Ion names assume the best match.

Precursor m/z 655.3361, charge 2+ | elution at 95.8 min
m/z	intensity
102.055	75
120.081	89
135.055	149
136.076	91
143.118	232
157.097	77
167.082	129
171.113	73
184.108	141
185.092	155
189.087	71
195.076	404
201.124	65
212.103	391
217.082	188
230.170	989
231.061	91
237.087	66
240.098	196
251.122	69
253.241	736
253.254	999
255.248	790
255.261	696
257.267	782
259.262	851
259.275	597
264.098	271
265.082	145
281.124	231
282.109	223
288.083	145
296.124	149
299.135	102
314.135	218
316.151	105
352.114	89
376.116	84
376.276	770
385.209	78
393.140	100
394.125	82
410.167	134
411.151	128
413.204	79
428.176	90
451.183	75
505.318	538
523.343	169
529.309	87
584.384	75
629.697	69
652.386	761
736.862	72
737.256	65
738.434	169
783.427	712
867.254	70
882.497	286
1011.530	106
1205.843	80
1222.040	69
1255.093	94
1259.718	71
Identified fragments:
imm. E 102.06
imm. F 120.08
a2 184.11
b2-NH3 195.08
b2 212.10
cleaved tag 230.17
b3-H2O 281.12
b3-NH3 282.11
int PSE-H2O 296.12
b3 299.14
int PSE 314.14
int SEV 316.15
y1 376.28
b4-H2O 410.17
b4-NH3 411.15
int PSEV 413.20
b4 428.18
y2 505.32
y3 652.39
y4 783.43
y5 882.50
y6 1011.53
Leading candidate: NPSEVMFEK(+229.16)
How sure: 99%
PTMs: a TMT 6/10/11-plex tag on K9
Elemental formula: C55[13C]4H93N12[15N]O18S
Bonds covered: 7 of 8
Precursor neutral mass: 1308.658 Da
Stretches of unproven order: N1-P2

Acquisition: The specimen is from Mytilus galloprovincialis. Sample conditions: material: oocytes; multiplexed conditions: seawater control, DMSO 1.5 M, ethylene glycol 1.5 M, each cryoprotectant with flash freezing or monitored slow freezing; fraction: 2. Enzymatic digestion was performed using trypsin. Which instrument? LTQ Orbitrap Elite.